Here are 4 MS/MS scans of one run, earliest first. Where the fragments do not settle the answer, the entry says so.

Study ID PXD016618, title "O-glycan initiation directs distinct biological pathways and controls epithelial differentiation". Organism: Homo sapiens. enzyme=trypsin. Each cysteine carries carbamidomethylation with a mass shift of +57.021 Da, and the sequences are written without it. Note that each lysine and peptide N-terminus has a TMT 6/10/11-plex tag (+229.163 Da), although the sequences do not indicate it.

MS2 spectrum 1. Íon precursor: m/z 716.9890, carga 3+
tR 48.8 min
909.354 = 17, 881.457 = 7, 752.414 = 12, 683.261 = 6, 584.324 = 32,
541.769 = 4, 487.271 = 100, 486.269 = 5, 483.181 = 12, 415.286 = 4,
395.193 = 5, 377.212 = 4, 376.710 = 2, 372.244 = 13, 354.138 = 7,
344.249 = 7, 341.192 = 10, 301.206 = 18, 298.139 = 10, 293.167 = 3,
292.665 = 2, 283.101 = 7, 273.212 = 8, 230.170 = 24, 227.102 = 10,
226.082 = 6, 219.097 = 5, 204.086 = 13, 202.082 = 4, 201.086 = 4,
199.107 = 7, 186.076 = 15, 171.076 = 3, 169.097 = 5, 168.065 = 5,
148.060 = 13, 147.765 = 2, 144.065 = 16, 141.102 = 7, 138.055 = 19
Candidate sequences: no confident match

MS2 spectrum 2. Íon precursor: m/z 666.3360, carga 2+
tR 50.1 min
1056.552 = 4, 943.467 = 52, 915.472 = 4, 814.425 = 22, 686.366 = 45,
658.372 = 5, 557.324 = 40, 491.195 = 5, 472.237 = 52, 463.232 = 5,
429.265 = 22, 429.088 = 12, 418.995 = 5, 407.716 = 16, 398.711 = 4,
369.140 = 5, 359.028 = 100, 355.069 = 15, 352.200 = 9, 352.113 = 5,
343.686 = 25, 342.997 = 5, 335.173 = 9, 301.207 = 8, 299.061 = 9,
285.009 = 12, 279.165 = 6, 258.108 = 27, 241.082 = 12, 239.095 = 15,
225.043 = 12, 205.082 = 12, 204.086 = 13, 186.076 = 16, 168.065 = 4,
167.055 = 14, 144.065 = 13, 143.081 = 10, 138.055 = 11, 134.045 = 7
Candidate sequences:
1) AQQEQELAAD, 0.99
Fragment annotation: 134.05 = y1, 205.08 = y2, 301.21 = b1, 429.27 = b2, 557.32 = b3, 686.37 = b4, 814.43 = b5, 943.47 = b6, 1056.55 = b7, 258.11 = y3-H2O, 658.37 = a4, 915.47 = a6

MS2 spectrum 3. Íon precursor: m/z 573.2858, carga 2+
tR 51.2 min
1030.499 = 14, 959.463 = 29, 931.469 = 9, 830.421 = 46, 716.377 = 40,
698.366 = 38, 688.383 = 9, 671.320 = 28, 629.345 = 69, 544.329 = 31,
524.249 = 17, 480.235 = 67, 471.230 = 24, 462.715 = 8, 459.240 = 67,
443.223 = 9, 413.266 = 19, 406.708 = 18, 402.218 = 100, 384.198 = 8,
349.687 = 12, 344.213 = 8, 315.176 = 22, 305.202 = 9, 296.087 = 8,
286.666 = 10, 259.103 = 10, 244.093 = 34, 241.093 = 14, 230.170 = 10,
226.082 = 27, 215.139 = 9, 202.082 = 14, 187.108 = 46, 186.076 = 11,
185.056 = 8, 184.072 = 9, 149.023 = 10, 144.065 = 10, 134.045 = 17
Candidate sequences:
1) GN[Deamidated]GIGSNEAP, 0.98
Fragment annotation: 187.11 = y2, 402.22 = b2, 459.24 = b3, 629.35 = b5, 716.38 = b6, 830.42 = b7, 959.46 = b8, 1030.50 = b9, 698.37 = b6-H2O, 688.38 = a6, 931.47 = a8, 184.07 = int SN-H2O, 202.08 = int SN, 226.08 = int NE-H2O, 241.09 = int GSN-H2O, 244.09 = int NE, 259.10 = int GSN, 230.17 = whole tag

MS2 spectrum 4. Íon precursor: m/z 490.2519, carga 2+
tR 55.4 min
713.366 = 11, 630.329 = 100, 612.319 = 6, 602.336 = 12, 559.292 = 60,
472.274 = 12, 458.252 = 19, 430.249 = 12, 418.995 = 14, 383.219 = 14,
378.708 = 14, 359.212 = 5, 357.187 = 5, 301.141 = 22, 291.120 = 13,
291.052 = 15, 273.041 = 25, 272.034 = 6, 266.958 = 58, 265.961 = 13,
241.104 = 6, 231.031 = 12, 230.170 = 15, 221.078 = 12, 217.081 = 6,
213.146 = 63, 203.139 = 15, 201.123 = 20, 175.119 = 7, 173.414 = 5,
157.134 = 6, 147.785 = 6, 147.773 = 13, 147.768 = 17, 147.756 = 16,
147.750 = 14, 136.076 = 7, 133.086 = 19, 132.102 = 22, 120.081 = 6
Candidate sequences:
1) EAEAM[Oxidation]AL, 0.99
Fragment annotation: 132.10 = y1, 203.14 = y2, 359.21 = b1, 430.25 = b2, 559.29 = b3, 630.33 = b4, 612.32 = b4-H2O, 713.37 = b5-CH4SO, 602.34 = a4, 458.25 = precursor-CH4SO²⁺, 230.17 = whole tag